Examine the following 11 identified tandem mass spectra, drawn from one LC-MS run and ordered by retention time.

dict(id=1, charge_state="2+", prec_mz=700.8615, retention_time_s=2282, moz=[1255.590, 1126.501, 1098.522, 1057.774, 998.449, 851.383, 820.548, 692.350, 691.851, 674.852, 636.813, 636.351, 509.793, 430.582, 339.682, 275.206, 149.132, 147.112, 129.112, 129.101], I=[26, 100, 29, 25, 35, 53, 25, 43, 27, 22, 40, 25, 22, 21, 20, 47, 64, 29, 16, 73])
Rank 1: FRTETSEFQKK (prob. 90%)
Assignments: 129.101 is y1-H2O, 129.112 is imm. R, 147.112 is y1, 275.206 is y2, 691.851 is p-H2O²⁺, 692.350 is p-NH3²⁺, 851.383 is b7, 998.449 is b8, 1126.501 is b9

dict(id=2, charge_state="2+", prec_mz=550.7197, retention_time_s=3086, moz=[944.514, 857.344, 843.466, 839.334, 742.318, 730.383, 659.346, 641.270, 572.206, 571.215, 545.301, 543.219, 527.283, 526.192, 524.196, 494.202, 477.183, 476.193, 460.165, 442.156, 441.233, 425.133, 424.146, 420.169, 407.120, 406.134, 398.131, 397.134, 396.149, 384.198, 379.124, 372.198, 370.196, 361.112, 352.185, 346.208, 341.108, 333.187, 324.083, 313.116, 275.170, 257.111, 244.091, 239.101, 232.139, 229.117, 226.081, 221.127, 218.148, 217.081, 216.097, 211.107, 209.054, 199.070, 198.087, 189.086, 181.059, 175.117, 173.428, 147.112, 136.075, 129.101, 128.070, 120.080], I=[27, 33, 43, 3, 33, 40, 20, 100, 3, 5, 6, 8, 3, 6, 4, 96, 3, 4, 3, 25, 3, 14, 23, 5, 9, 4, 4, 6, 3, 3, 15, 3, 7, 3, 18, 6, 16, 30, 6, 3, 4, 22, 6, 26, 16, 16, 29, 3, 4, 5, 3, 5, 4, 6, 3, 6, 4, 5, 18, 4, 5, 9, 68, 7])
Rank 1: ENDTFC[+58.0055]TGR (prob. 90%)
Assignments: 120.080 is imm. F, 175.117 is y1, 189.086 is internal DT-CO, 199.070 is internal DT-H2O, 216.097 is a2, 217.081 is internal DT, 226.081 is b2-H2O, 232.139 is y2, 244.091 is b2, 333.187 is y3, 341.108 is b3-H2O, 420.169 is y7-H2O²⁺, 442.156 is b4-H2O, 460.165 is b4, 476.193 is y4-H2O, 494.202 is y4, 641.270 is y5, 742.318 is y6, 839.334 is y7-H2O, 857.344 is y7

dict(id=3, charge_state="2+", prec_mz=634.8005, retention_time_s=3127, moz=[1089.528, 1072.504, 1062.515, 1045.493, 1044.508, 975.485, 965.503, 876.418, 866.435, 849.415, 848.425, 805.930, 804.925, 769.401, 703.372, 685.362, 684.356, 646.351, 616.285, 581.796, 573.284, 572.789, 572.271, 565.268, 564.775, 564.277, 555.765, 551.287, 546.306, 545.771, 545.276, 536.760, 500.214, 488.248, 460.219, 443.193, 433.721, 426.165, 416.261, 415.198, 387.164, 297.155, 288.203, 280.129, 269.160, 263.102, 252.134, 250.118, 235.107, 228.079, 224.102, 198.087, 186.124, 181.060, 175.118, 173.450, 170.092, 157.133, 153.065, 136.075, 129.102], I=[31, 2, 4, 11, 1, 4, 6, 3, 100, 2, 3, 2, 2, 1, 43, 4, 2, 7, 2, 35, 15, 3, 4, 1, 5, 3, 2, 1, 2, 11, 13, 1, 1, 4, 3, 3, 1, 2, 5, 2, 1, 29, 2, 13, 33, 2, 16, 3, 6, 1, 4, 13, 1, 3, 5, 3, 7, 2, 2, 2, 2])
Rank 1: [+42.0106]-M[+15.9949]NVYGTEQIR (prob. 99%)
Assignments: 136.075 is imm. Y, 175.118 is y1, 288.203 is y2, 416.261 is y3, 433.721 is y7²⁺, 646.351 is y5, 685.362 is y6-H2O, 703.372 is y6, 848.425 is y7-H2O, 849.415 is y7-NH3, 866.435 is y7, 965.503 is y8, 1062.515 is y9-NH3

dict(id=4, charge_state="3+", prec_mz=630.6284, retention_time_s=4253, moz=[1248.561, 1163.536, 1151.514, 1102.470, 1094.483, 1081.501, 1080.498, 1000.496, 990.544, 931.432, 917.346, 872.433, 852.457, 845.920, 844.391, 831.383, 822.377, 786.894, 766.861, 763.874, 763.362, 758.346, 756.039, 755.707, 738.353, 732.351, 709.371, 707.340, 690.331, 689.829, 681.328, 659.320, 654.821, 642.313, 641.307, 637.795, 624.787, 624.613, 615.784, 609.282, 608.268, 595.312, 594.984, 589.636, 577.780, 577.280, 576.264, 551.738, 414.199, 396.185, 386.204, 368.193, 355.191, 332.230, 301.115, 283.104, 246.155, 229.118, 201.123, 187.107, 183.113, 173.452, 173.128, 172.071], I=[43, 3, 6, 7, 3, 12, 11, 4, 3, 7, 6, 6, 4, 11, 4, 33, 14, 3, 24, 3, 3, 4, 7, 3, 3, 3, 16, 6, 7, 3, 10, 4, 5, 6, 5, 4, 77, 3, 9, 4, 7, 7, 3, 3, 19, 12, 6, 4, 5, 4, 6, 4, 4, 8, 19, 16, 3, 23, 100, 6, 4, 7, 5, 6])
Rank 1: DIEGNLPGYSHVC[+58.0055]DGKK (prob. 90%)
Assignments: 172.071 is internal GN, 201.123 is a2, 229.118 is b2, 283.104 is internal EGN-H2O, 301.115 is internal EGN, 332.230 is y3, 414.199 is internal IEGN, 576.264 is y10²⁺, 608.268 is y5, 615.784 is y11-H2O²⁺, 624.787 is y11²⁺, 641.307 is internal PGYSHV, 642.313 is b6, 681.328 is y12²⁺, 707.340 is y6, 738.353 is y13²⁺, 758.346 is y14-NH3²⁺, 766.861 is y14²⁺, 822.377 is y15-H2O²⁺, 831.383 is y15²⁺, 844.391 is y7, 931.432 is y8, 1094.483 is y9, 1151.514 is y10, 1248.561 is y11

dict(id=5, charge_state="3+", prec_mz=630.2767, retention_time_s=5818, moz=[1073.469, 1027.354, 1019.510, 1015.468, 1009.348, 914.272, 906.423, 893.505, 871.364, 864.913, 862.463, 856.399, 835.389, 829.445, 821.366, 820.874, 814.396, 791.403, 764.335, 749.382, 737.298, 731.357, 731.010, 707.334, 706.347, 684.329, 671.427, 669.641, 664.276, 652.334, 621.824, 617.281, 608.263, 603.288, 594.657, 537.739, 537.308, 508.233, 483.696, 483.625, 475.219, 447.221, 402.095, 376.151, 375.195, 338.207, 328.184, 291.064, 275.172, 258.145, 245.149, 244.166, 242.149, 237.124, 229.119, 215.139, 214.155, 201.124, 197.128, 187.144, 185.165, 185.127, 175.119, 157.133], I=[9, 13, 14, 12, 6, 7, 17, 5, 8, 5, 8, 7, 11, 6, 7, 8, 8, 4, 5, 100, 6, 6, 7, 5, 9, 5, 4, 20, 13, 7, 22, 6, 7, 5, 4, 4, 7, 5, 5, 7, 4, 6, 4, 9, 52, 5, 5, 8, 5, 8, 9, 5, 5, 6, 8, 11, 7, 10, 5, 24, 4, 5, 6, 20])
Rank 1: LSDYEEC[+58.0055]EIPDYVQK (prob. 90%)
Assignments: 201.124 is b2, 258.145 is y2-NH3, 275.172 is y2, 375.195 is y6²⁺, 376.151 is internal PDY, 475.219 is internal PDYV, 537.308 is y4, 608.263 is b5, 652.334 is y5, 737.298 is b6, 749.382 is y6, 862.463 is y7, 1009.348 is b8-H2O, 1027.354 is b8

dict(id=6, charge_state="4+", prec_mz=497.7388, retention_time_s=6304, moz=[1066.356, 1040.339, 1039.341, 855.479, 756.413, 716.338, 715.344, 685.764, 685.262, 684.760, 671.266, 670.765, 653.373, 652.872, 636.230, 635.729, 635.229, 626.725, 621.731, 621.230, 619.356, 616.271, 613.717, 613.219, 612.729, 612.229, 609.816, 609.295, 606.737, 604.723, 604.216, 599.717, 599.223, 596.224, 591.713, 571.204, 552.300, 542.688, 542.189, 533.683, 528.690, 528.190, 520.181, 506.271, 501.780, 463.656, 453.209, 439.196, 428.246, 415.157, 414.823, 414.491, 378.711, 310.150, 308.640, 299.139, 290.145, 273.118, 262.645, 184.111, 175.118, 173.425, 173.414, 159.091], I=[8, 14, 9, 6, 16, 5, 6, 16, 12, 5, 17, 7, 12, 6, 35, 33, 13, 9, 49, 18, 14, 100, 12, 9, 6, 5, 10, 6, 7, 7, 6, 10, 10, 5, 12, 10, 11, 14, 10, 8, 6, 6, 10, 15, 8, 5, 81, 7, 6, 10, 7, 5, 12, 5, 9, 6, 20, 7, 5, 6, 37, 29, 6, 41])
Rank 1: TAHELGC[+58.0055]DTFVHISFPR (prob. 90%)
Assignments: 175.118 is y1, 310.150 is b3, 378.711 is y6²⁺, 428.246 is y7²⁺, 439.196 is b4, 501.780 is y8²⁺, 506.271 is y4, 552.300 is y9²⁺, 609.295 is b6, 609.816 is y10²⁺, 619.356 is y5, 756.413 is y6, 855.479 is y7

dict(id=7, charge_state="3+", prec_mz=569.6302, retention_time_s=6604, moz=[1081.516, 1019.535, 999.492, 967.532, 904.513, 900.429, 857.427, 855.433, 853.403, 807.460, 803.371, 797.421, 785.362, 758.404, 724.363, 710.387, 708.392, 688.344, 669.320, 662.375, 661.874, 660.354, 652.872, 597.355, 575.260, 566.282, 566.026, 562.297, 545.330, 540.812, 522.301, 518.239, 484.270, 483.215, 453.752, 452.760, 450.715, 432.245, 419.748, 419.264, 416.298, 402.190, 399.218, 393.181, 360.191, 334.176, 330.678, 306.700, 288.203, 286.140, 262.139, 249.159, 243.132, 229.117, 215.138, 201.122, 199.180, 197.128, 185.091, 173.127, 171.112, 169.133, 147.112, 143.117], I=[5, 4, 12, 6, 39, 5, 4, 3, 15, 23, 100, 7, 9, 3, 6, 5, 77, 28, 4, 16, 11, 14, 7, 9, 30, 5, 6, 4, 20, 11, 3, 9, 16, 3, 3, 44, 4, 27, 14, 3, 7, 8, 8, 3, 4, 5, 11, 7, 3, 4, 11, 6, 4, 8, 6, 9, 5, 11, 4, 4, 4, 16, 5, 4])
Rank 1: C[+58.0055]RSLGLDPVYLGIDK (prob. 90%)
Assignments: 143.117 is internal LG-CO, 147.112 is y1, 169.133 is internal PV-CO, 171.112 is internal LG, 173.127 is internal SL-CO, 197.128 is internal PV, 201.122 is internal SL, 229.117 is internal LD, 262.139 is y2, 286.140 is internal GLD, 334.176 is internal YLG, 360.191 is internal PVY, 393.181 is b7-H2O²⁺, 402.190 is b7²⁺, 432.245 is y4, 450.715 is b8²⁺, 452.760 is y8²⁺, 518.239 is b4, 545.330 is y5, 575.260 is b5, 688.344 is b6, 708.392 is y6, 785.362 is b7-H2O, 803.371 is b7, 807.460 is y7, 900.429 is b8, 904.513 is y8, 999.492 is b9, 1019.535 is y9

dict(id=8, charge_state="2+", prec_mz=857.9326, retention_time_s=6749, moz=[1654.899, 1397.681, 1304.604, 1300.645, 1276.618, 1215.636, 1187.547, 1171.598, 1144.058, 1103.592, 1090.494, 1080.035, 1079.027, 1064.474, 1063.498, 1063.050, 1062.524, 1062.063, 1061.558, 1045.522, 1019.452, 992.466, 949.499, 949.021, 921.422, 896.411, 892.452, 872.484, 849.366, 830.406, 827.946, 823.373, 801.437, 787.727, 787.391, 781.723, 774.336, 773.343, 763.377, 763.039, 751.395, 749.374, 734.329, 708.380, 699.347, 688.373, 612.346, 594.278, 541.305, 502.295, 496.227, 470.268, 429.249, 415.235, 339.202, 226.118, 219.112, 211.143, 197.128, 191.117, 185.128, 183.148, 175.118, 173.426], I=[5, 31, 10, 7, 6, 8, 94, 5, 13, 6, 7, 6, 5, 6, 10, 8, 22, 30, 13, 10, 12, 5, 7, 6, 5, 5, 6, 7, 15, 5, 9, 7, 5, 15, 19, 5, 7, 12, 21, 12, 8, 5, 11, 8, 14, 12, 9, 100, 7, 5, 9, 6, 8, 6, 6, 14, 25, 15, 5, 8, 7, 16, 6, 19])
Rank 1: FAVPIPAGIDNGQC[+58.0055]VR (prob. 90%)
Assignments: 175.118 is y1, 183.148 is internal PI-CO, 191.117 is a2, 197.128 is internal VP, 211.143 is internal PI, 219.112 is b2, 226.118 is internal PAG, 339.202 is internal IPAG, 415.235 is b4, 594.278 is y11²⁺, 699.347 is y13²⁺, 734.329 is y6, 849.366 is y7, 1019.452 is y9, 1090.494 is y10, 1187.547 is y11, 1300.645 is y12, 1397.681 is y13

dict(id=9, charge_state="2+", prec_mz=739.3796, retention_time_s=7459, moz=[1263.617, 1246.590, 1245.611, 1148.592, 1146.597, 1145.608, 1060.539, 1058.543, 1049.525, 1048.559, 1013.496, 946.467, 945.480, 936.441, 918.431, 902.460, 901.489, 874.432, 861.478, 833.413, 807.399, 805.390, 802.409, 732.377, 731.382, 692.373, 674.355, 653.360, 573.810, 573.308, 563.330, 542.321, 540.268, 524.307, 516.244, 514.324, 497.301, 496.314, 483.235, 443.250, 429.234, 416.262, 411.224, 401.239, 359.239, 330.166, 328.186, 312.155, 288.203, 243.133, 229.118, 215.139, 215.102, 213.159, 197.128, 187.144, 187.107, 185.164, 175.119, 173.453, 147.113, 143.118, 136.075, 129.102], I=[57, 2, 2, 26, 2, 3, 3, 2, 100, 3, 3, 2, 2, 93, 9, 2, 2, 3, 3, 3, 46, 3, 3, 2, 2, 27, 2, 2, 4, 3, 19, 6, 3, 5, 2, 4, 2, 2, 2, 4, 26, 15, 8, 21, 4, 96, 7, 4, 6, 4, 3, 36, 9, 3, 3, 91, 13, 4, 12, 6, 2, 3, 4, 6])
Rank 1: TLDVLEDEFGAIR (prob. 99%)
Assignments: 175.119 is y1, 185.164 is internal VL-CO, 187.107 is internal DV-CO, 187.144 is a2, 197.128 is b2-H2O, 213.159 is internal VL, 215.102 is internal DV, 215.139 is b2, 229.118 is internal LD, 243.133 is internal LE, 288.203 is y2, 312.155 is b3-H2O, 328.186 is internal LDV, 330.166 is b3, 359.239 is y3, 401.239 is a4, 411.224 is b4-H2O, 416.262 is y4, 429.234 is b4, 514.324 is a5, 524.307 is b5-H2O, 542.321 is b5, 563.330 is y5, 674.355 is y6-H2O, 692.373 is y6, 807.399 is y7, 918.431 is y8-H2O, 936.441 is y8, 1049.525 is y9, 1148.592 is y10, 1245.611 is y11-H2O, 1246.590 is y11-NH3, 1263.617 is y11

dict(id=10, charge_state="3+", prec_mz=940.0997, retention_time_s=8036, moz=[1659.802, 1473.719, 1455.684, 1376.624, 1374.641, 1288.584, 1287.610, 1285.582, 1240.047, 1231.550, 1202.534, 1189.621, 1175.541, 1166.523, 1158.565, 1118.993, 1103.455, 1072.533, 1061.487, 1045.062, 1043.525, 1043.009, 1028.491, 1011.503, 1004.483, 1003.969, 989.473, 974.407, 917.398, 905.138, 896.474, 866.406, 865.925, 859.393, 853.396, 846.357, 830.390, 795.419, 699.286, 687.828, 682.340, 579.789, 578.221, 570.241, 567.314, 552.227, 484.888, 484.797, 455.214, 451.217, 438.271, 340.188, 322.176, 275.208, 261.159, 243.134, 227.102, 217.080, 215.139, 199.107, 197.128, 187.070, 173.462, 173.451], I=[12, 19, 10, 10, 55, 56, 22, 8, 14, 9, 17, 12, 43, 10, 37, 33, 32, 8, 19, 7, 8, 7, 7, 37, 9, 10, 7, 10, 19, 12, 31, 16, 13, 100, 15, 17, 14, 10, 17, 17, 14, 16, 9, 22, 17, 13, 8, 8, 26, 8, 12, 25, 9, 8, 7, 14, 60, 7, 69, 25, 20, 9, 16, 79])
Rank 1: ELPELDDEFAGEVSEFDTLDEYKK (prob. 99%)
Assignments: 187.070 is internal GE, 199.107 is internal PE-CO, 215.139 is a2, 217.080 is internal SE, 227.102 is internal PE, 243.134 is b2, 275.208 is y2, 322.176 is b3-H2O, 340.188 is b3, 438.271 is y3, 451.217 is b4-H2O, 455.214 is internal PELD, 567.314 is y4, 570.241 is internal PELDD, 579.789 is y9²⁺, 682.340 is y5, 687.828 is y11²⁺, 699.286 is internal PELDDE, 795.419 is y6, 830.390 is y14²⁺, 859.393 is y22³⁺, 865.925 is y15²⁺, 896.474 is y7, 1003.969 is y17²⁺, 1011.503 is y8, 1061.487 is y18²⁺, 1118.993 is y19²⁺, 1158.565 is y9, 1166.523 is y20-H2O²⁺, 1175.541 is y20²⁺, 1231.550 is y21-NH3²⁺, 1240.047 is y21²⁺, 1287.610 is y10, 1288.584 is y22²⁺, 1374.641 is y11, 1455.684 is y12-H2O, 1473.719 is y12, 1659.802 is y14

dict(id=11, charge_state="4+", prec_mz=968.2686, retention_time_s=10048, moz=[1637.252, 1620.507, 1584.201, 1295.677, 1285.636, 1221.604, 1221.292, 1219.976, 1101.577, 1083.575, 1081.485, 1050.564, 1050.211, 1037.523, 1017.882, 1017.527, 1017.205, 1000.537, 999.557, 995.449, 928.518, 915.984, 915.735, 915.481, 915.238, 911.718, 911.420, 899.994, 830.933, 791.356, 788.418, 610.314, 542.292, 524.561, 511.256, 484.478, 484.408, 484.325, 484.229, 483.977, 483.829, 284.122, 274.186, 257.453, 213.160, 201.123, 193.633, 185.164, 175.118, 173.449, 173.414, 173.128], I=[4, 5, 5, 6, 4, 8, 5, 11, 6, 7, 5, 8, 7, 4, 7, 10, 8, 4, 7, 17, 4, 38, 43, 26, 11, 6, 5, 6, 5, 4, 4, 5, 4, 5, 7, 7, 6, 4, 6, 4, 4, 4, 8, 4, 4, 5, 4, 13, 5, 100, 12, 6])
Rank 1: LVPADQVVGALYELTVKENAVPVKDLLGFASEDDVR (prob. 90%)
Assignments: 175.118 is y1, 185.164 is a2, 213.160 is b2, 274.186 is y2, 284.122 is internal PAD, 791.356 is y7, 830.933 is y15²⁺, 915.984 is y17²⁺, 995.449 is y9, 1037.523 is y19²⁺, 1101.577 is y20²⁺, 1219.976 is y34³⁺, 1221.604 is y11

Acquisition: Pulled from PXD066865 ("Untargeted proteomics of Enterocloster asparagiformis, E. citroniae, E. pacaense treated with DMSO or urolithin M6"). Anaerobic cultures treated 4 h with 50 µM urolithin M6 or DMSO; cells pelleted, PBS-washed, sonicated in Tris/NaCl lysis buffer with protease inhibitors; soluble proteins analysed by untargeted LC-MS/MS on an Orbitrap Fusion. Sample conditions: material: cell lysate; treatment: vehicle (DMSO); time: 4 h. Cleavage enzyme: trypsin. The spectra were recorded on Orbitrap Fusion.